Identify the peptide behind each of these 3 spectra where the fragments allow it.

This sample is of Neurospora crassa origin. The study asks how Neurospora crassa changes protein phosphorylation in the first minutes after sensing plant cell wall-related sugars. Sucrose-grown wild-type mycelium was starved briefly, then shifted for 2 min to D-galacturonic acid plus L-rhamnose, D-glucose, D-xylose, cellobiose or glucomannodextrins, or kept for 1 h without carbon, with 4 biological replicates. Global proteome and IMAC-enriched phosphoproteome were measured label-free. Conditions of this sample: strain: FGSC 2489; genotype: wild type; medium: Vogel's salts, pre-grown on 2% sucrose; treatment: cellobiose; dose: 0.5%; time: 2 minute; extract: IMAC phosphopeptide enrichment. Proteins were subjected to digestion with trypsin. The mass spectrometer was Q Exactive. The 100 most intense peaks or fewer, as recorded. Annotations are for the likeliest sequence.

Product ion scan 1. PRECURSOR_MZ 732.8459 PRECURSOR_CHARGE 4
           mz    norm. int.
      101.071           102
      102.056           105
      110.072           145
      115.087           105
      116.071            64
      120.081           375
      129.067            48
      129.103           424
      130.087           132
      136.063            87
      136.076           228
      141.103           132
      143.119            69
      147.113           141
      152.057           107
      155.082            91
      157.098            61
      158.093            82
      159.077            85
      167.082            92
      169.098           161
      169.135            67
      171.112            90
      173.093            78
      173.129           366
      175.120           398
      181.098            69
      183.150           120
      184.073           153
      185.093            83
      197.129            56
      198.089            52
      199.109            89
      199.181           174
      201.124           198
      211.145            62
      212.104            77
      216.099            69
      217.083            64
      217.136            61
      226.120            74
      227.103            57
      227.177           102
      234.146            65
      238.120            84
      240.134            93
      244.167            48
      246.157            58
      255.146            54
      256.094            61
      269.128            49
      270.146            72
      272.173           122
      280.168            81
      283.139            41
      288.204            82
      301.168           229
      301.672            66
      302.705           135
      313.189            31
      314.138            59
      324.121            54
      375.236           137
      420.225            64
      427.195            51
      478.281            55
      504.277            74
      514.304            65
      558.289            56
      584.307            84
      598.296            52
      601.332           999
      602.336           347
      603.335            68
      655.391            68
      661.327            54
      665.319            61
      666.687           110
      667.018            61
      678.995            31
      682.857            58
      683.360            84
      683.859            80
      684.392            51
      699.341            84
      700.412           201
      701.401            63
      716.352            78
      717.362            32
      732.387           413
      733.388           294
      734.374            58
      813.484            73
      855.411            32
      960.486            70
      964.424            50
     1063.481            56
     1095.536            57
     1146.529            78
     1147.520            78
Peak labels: y_1 175.120 | y_2 288.204 | y_3 375.236 | y_4 504.277 | y_5 601.332 | y_5++ 301.168 | y_6 700.412 | y_7 813.484 | b_9 964.424 | b_10 1063.481 | y_1-NH3 158.093 | y_5-NH3 584.307 | b_3-H2O 184.073 | b_11-H3PO4 1146.529 | int. GTG-H2O 198.089 | int. GTG 216.099 | int. PES 314.138 | int. PGTGGG 427.195 | immonium Q 101.071 | immonium E 102.056 | immonium F 120.081 | y_5++ M+1 301.672 | y_5 M+1 602.336 | y_5 M+2 603.335
Ranking: {"GSGTQFDRDVT(+79.97)PTPGTGGGASSLVPESIR picked at isotope +2": "55%", "GSGTQFDRDVTPT(+79.97)PGTGGGASSLVPESIR picked at isotope +2": "20%", "GSGTQFDRDVTPTPGTGGGAS(+79.97)SLVPESIR picked at isotope +2": "5%"}

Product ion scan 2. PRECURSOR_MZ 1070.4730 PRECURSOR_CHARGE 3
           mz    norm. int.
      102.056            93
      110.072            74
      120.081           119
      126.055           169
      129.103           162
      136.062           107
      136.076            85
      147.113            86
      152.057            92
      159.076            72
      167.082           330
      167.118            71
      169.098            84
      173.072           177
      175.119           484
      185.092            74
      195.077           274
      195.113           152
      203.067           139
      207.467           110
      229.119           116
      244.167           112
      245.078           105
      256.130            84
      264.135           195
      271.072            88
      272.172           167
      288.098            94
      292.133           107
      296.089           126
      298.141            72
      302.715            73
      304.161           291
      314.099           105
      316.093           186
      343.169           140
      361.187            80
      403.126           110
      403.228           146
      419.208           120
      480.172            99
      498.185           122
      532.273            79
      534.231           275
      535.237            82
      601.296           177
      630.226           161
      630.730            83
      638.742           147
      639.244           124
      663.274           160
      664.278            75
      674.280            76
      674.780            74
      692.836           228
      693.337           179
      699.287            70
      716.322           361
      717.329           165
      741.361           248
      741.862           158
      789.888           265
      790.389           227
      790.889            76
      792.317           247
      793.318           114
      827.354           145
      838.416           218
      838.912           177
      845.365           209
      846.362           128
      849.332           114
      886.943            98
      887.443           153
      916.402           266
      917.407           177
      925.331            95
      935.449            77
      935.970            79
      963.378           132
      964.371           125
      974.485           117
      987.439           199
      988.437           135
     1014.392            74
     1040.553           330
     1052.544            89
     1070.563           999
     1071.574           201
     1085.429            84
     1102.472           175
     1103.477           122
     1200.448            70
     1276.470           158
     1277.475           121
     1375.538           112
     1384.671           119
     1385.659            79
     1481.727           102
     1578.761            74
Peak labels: y_1 175.119 | y_2 304.161 | y_8 974.485 | y_12 1384.671 | y_12++ 692.836 | y_13 1481.727 | y_13++ 741.361 | y_14 1578.761 | y_14++ 789.888 | y_15++ 838.416 | y_16++ 886.943 | y_17++ 935.449 | b_2 245.078 | b_3-H2O 314.099 | a_1 102.056 | y_12++ M+1 693.337 | y_13++ M+1 741.862 | y_14++ M+1 790.389 | y_14++ M+2 790.889 | y_15++ M+1 838.912 | y_16++ M+1 887.443
Ranking: {"EDSTTEDSIPS(+79.97)PPPPPPPPTDTPLTEEER picked at isotope +1": "25%", "EDSTTEDS(+79.97)IPSPPPPPPPPTDTPLTEEER picked at isotope +1": "25%", "EDS(+79.97)TTEDSIPSPPPPPPPPTDTPLTEEER picked at isotope +1": "20%", "EDST(+79.97)TEDSIPSPPPPPPPPTDTPLTEEER picked at isotope +1": "10%"}

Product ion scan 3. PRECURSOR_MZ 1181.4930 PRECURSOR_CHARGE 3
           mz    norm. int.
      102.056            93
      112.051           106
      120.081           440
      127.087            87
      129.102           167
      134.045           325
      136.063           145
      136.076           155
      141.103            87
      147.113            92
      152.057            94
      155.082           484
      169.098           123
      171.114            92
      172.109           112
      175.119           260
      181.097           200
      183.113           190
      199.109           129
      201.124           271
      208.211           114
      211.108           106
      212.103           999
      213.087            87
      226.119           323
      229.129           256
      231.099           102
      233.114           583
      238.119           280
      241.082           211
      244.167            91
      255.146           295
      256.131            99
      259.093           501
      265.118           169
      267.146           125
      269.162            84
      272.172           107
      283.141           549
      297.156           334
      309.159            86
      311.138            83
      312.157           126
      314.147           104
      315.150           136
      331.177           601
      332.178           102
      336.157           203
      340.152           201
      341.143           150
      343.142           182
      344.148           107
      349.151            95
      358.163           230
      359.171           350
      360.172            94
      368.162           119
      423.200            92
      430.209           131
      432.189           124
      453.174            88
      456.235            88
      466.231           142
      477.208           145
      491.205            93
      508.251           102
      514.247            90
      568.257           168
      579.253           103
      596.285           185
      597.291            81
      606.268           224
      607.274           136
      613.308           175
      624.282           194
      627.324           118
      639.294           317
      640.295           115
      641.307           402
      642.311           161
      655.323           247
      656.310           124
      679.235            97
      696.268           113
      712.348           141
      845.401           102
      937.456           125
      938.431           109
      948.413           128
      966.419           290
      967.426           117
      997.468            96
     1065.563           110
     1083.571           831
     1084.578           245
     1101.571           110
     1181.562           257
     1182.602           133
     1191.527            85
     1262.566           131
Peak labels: y_1 134.045 | y_2 233.114 | y_4 491.205 | y_8 845.401 | b_2 311.138 | b_3 368.162 | b_7 624.282 | b_11 966.419 | b_14 1191.527 | b_15 1262.566 | y_3-H2O 344.148 | b_7-H2O 606.268 | b_11-H2O 948.413 | a_2 283.141 | a_7 596.285 | immonium E 102.056 | immonium F 120.081 | immonium Y 136.076 | a_7 M+1 597.291 | b_7-H2O M+1 607.274 | b_11 M+1 967.426
Ranking: {"FYGAGGAPGGMPGAAPGGFPGGAPGS(+79.97)NDNEGPTVEEVD picked at isotope +2": "35%", "FYGAGGAPGGMPGAAPGGFPGGAPGS(+79.97)NDN(+0.98)EGPTVEEVD picked at isotope +1": "20%", "FYGAGGAPGGMPGAAPGGFPGGAPGSNDNEGPT(+79.97)VEEVD picked at isotope +2": "20%", "FYGAGGAPGGMPGAAPGGFPGGAPGS(+79.97)N(+0.98)DNEGPTVEEVD picked at isotope +1": "15%"}
Protein's organism: Neurospora crassa